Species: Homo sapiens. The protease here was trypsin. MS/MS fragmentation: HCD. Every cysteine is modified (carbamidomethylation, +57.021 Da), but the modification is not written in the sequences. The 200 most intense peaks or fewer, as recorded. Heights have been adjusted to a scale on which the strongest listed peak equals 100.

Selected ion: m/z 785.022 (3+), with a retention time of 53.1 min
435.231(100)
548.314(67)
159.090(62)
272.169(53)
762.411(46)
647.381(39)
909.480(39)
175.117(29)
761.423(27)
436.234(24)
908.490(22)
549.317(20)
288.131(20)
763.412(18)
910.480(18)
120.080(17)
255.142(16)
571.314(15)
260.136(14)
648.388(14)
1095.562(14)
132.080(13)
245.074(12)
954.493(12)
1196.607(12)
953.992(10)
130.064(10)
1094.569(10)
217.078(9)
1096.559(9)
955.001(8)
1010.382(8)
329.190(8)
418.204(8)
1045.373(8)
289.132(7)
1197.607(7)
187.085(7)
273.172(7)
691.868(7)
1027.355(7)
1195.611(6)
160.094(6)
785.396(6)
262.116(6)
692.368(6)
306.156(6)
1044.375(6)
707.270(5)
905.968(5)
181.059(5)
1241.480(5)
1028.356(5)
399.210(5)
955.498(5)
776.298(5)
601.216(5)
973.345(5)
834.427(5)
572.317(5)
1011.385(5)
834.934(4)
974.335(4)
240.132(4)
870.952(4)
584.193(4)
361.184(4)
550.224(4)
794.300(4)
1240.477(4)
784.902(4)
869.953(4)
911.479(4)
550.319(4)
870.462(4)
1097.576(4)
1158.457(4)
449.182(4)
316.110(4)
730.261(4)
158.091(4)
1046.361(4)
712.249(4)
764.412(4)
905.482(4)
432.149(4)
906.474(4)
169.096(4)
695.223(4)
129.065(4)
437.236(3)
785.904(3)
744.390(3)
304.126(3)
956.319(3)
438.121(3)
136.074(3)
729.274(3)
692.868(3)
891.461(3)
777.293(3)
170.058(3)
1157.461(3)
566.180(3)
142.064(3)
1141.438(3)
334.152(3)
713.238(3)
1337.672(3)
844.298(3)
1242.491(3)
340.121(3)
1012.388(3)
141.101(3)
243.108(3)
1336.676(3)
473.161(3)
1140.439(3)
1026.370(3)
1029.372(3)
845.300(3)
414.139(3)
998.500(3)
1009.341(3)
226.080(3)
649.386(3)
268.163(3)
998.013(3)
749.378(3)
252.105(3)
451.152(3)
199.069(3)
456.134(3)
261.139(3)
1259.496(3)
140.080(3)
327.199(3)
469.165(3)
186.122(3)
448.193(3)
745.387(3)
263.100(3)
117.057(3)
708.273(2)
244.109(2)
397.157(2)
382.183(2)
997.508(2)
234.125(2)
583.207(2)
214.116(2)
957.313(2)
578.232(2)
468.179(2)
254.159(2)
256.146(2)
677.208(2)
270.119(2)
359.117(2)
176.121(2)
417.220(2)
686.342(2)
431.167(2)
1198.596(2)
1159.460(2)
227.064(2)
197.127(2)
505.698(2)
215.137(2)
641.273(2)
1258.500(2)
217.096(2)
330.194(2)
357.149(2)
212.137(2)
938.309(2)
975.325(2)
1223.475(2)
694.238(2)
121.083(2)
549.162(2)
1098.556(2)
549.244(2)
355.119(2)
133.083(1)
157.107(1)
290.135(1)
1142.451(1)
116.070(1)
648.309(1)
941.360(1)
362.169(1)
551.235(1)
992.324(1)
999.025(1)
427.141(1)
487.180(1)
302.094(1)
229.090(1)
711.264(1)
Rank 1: DEGGNQQDEAITWFN(+0.98)VIYPR
Match confidence: 90%
PTMs: deamidation on N15
Protein match: Bifunctional arginine demethylase and lysyl-hydroxylase JMJD6 (JMJD6, Q6NYC1)
Protein positions: 223-242
Species: Homo sapiens
Neutral mass: 2352.044 Da
Fragment assignments:
120.080,Imm-F
121.083,Imm-F M+1
136.074,Imm-Y
157.107,y1-H2O
158.091,y1-NH3
159.090,Imm-W
160.094,Imm-W M+1
175.117,y1
176.121,y1 M+1
197.127,int. IT-H2O
215.137,int. IT
217.078,a2
227.064,b2-H2O
229.090,int. GGN
243.108,int. NQ
245.074,b2
254.159,y2-H2O
255.142,y2-NH3
256.146,y2-NH3 M+1
260.136,int. TW-CO
261.139,int. TW-CO M+1
263.100,int. FN(+0.98)
270.119,int. TW-H2O
272.169,y2
273.172,y2 M+1
288.131,int. TW
289.132,int. TW M+1
290.135,int. TW M+2
302.094,b3
306.156,int. WF-CO
316.110,int. DEA
334.152,int. WF
357.149,int. GGNQ
359.117,b4
362.169,int. FN(+0.98)V
417.220,y3-H2O
418.204,y3-NH3
435.231,y3
436.234,y3 M+1
437.236,y3 M+2
456.134,b5-NH3
473.161,b5
548.314,y4
549.317,y4 M+1
550.224,int. TWFN(+0.98)
550.319,y4 M+2
583.207,b6-H2O
584.193,b6-NH3
601.216,b6
647.381,y5
648.388,y5 M+1
649.386,y5 M+2
711.264,b7-H2O
712.249,b7-NH3
729.274,b7
762.411,y6
763.412,y6 M+1
764.412,y6 M+2
844.298,b8
845.300,b8 M+1
909.480,y7
910.480,y7 M+1
911.479,y7 M+2
956.319,b9-NH3
973.345,b9
1026.370,b10-H2O
1027.355,b10-NH3
1028.356,b10-NH3 M+1
1044.375,b10
1095.562,y8
1096.559,y8 M+1
1140.439,b11-NH3
1141.438,b11-NH3 M+1
1142.451,b11-NH3 M+2
1157.461,b11
1158.457,b11 M+1
1159.460,b11 M+2
1196.607,y9
1197.607,y9 M+1
1241.480,b12-NH3
1242.491,b12-NH3 M+1
1258.500,b12
1259.496,b12 M+1